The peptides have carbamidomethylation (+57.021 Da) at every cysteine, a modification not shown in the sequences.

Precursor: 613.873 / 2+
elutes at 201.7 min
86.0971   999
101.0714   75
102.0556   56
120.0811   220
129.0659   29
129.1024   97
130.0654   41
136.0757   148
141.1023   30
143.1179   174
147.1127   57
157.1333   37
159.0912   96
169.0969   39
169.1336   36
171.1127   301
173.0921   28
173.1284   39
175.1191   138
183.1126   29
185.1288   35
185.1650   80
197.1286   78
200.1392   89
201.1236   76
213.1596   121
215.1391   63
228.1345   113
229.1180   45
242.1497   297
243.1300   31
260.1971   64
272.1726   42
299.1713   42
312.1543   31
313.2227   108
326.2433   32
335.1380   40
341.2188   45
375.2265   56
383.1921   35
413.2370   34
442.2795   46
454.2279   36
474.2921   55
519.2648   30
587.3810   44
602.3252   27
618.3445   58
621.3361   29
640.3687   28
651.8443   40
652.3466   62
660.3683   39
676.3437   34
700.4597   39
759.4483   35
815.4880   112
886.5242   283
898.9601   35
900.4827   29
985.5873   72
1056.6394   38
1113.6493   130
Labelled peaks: 147.1127: y1; 260.1971: y2; 375.2265: y3; 474.2921: y4; 587.3810: y5; 700.4597: y6; 815.4880: y7; 886.5242: y8; 985.5873: y9; 1056.6394: y10; 1113.6493: y11; 171.1127: b2; 242.1497: b3; 341.2188: b4; 640.3687: b7; 129.1024: y1-H2O; 143.1179: a2; 313.2227: a4; 101.0714: int(GA-CO); 129.0659: int(GA); 185.1650: int(LV-CO); 201.1236: int(DL-CO); 213.1596: int(LV); 228.1345: int(GAV); 229.1180: int(DL); 299.1713: int(GAVA); 326.2433: int(LLV); 413.2370: int(ADLL); 86.0971: imm. L/I
Ranked matches:
  IGAVADLLVDLK, 0.99
Mods: none; Calculated monoisotopic mass: 1225.7282 Da; Share of listed intensity explained: 66%; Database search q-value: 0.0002; Observed mass: 1225.731 Da; Residues whose order the peaks leave open: none

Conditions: The digesting enzyme was trypsin. Fragmentation was carried out by HCD, with Q Exactive as the instrument.